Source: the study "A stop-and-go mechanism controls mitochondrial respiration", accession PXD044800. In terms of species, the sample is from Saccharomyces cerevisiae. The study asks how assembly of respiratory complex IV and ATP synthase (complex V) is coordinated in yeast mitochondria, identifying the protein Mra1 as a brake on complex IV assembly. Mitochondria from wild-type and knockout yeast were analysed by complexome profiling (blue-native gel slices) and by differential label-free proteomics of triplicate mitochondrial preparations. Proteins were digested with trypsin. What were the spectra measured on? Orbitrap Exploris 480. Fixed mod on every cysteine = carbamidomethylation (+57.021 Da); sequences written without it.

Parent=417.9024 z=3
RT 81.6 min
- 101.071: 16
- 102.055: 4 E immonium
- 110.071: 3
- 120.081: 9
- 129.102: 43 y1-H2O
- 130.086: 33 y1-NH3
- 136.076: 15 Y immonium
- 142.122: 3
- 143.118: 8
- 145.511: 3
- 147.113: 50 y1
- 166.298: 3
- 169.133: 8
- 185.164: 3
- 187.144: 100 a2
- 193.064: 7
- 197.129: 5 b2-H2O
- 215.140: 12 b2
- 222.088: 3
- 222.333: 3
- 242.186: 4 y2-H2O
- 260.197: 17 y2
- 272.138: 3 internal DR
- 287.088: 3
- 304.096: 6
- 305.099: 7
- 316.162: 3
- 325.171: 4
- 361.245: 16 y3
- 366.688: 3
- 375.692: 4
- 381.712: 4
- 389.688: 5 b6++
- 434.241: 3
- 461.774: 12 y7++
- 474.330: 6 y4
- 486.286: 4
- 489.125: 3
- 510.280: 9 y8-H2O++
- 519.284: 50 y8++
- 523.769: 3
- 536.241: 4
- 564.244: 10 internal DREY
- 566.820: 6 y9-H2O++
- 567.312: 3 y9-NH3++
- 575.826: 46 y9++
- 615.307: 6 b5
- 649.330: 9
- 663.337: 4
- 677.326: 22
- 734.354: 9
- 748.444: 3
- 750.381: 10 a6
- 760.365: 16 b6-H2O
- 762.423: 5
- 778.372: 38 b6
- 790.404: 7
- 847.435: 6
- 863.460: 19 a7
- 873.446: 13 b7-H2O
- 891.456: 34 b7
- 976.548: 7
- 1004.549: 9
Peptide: TLDREYITLK
Probability correct: 99%
Mods: none
Mass error: -1.3 ppm
Bond coverage: 8 of 9
From protein: Cytochrome b-c1 complex subunit 2, mitochondrial (QCR2, P07257)
Location: 81-90
Taxon: Saccharomyces cerevisiae
Cleavage: one end was not made by the enzyme
Residues whose order the peaks leave open: R4-E5